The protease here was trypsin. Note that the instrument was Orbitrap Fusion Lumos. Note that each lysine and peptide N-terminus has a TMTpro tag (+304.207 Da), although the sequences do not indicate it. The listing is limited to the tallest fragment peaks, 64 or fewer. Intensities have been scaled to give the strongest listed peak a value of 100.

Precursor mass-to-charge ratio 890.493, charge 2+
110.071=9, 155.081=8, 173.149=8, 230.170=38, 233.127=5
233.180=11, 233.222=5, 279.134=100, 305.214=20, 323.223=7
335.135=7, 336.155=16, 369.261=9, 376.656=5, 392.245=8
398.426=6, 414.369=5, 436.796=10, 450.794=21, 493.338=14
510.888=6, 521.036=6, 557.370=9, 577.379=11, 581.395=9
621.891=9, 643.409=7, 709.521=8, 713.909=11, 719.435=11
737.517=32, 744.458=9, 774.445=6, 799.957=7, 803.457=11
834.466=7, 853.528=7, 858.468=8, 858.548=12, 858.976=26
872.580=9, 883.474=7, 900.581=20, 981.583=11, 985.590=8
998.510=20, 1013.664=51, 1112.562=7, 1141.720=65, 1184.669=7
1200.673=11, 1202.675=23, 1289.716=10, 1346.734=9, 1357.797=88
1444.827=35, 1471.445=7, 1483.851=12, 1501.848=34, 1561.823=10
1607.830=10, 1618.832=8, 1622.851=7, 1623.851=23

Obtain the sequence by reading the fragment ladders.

The precursor ion at m/z 890.493 carries charge 2+, so its neutral mass is 1778.971 Da.

Start at 1.007 (a proton) and follow the b series from the N-terminus:
b1 737.517: +736.510 = K(+304.21) with the terminal +304.21
b2 900.581: +163.064 = Y
b3 1013.664: +113.083 = L/I
b4 1141.720: +128.056 = Q
b6 1357.797: +216.077 = tentatively C + L/I, or D + T, or E + S, order unknown
b7 1444.827: +87.030 = S
b8 1501.848: +57.021 = G
Interval from the last b ion to the full peptide (MH+ less H2O): 260.12 = tentatively L/I + M(+15.99), or P + Y, order unknown

These steps get as far as KYLQ[216.077 Da]SG[260.12 Da], leaving the gaps open. Each L may be isoleucine.

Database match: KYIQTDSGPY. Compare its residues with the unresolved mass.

TD weighs 216.075, for the gap of 216.077.
PY weighs 260.116, for the gap of 260.12.
Whole peptide: calculated 1778.970 Da, measured 1778.971.

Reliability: 99%
Fragment assignments: y2+ = 279.134, y3+ = 336.155, b1+ = 737.517, b2+ = 900.581, b3+ = 1013.664, b4+ = 1141.720, b5++ = 621.891, b6+ = 1357.797, b7+ = 1444.827, b8+ = 1501.848, b9++ = 799.957, b7-H2O++ = 713.909, b8-H2O+ = 1483.851, a1+ = 709.521, a2+ = 872.580, int GP = 155.081, whole tag = 305.214